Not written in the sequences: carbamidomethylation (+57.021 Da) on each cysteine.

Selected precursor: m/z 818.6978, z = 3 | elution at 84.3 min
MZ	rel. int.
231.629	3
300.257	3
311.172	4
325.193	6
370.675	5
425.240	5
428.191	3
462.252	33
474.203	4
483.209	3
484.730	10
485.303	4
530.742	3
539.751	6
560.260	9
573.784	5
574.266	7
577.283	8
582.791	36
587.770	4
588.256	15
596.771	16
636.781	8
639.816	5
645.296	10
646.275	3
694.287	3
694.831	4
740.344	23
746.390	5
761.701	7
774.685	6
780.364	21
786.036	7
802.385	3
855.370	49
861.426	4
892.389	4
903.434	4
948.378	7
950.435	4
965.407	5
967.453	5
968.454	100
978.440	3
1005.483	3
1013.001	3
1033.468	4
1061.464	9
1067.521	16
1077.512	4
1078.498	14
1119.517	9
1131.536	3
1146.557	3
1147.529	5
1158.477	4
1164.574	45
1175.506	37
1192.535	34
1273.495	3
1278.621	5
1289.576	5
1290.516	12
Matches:
- DS[Phospho]FDDR[Label:13C(6)]GPSLNPVLDYDHGSR[Label:13C(6)] [good]
- DSFDDR[Label:13C(6)]GPS[Phospho]LNPVLDYDHGSR[Label:13C(6)] [speculative]
Same sequence; the site is what is uncertain.
Modified residues: phosphorylation on S2, a heavy SILAC label on R6 and a heavy SILAC label on R21; Formula: C88[13C]12H149N30O40P; Mass error: +1.1 ppm; Matched intensity: 71%; Bond coverage: 10 of 20; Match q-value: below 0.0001; Order not fixed by the main ion series: D1-F3, D4-L10, G19-R21
Fragment assignments, assuming the first: 325.193 is y3; 462.252 is y4; 231.629 is y4 2+; 577.283 is y5; 740.344 is y6; 370.675 is y6 2+; 855.370 is y7; 428.191 is y7 2+; 968.454 is y8; 484.730 is y8 2+; 1067.521 is y9; 1164.574 is y10; 582.791 is y10 2+; 1278.621 is y11; 639.816 is y11 2+; 1013.001 is y18 2+; 1290.516 is b11; 694.287 is b12 2+; 950.435 is y8-H2O; 1146.557 is y10-H2O; 573.784 is y10-H2O 2+; 965.407 is b9-H3PO4; 483.209 is b9-H3PO4 2+; 1078.498 is b10-H3PO4; 539.751 is b10-H3PO4 2+; 1192.535 is b11-H3PO4; 1273.495 is b11-NH3; 596.771 is b11-H3PO4 2+; 1289.576 is b12-H3PO4; 645.296 is b12-H3PO4 2+; 694.831 is b13-H3PO4 2+; 786.036 is p-H3PO4 3+; 311.172 is NPV internal; 425.240 is PVLD internal

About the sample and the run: Derived from Homo sapiens. The protease here was trypsin. Instrument: Q Exactive HF-X, HCD.